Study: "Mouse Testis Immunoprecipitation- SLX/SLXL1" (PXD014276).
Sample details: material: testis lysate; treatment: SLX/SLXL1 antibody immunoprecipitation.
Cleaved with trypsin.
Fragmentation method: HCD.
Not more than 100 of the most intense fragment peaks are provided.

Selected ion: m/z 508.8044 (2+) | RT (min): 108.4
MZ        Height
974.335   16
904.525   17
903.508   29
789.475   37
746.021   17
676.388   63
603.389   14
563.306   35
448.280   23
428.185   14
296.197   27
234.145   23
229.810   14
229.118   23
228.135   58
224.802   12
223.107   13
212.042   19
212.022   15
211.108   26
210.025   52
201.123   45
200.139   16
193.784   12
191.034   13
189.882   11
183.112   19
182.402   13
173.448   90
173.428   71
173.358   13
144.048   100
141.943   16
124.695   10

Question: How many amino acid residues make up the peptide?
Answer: 9 residues long.

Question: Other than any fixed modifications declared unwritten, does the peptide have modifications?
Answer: None.

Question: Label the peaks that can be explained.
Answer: 200.139 is a2, 211.108 is b2-NH3, 228.135 is b2, 234.145 is y2, 448.280 is y4, 563.306 is y5, 676.388 is y6, 789.475 is y7, 903.508 is y8

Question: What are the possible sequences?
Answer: LNILDTLSK [99%]